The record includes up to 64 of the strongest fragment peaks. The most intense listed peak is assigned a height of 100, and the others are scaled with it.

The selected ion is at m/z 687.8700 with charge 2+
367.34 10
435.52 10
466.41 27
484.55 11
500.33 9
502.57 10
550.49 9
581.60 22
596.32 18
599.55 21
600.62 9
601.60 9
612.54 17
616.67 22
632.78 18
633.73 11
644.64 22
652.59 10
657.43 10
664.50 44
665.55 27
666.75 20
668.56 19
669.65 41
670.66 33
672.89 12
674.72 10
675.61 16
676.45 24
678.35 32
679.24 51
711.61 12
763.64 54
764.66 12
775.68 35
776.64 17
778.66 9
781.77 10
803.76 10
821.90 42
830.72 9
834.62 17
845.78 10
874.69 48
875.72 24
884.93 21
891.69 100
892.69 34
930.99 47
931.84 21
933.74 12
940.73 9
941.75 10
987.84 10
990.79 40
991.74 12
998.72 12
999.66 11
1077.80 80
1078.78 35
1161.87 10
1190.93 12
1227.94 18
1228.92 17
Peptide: SPISVQVNDFIR [99%]
Modified residues: none | Precursor error: -3.5 ppm | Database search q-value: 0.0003 | Observed mass: 1373.725 Da
Assigned peaks:
367.34 10 b4-H2O
435.52 10 y3
466.41 27 b5-H2O
484.55 11 b5
500.33 9 none
502.57 10 none
550.49 9 y4
581.60 22 none
596.32 18 none
599.55 21 none
600.62 9 none
601.60 9 none
612.54 17 b6
616.67 22 none
632.78 18 none
633.73 11 none
644.64 22 y11^2+
652.59 10 none
657.43 10 none
664.50 44 y5
665.55 27 none
666.75 20 none
668.56 19 none
669.65 41 none
670.66 33 none
672.89 12 none
674.72 10 none
675.61 16 none
676.45 24 none
678.35 32 none
679.24 51 precursor-H2O^2+
711.61 12 b7
763.64 54 y6
764.66 12 y6 M+1
775.68 35 none
776.64 17 none
778.66 9 none
781.77 10 none
803.76 10 none
821.90 42 none
830.72 9 none
834.62 17 none
845.78 10 none
874.69 48 none
875.72 24 none
884.93 21 none
891.69 100 y7
892.69 34 y7 M+1
930.99 47 none
931.84 21 none
933.74 12 none
940.73 9 b9
941.75 10 none
987.84 10 none
990.79 40 y8
991.74 12 y8 M+1
998.72 12 none
999.66 11 none
1077.80 80 y9
1078.78 35 y9 M+1
1161.87 10 none
1190.93 12 y10
1227.94 18 none
1228.92 17 none

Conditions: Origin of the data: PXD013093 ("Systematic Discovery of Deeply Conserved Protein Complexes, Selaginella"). organism=Selaginella moellendorffii. Experimental condition: run type: fraction series; material: green tissue; extract: native protein extract, size exclusion chromatography; fraction: SEC fraction 20. The proteins were cleaved with trypsin. Acquired on Orbitrap Fusion Lumos. Fragment masses are of low resolution, good to about 0.5 m/z.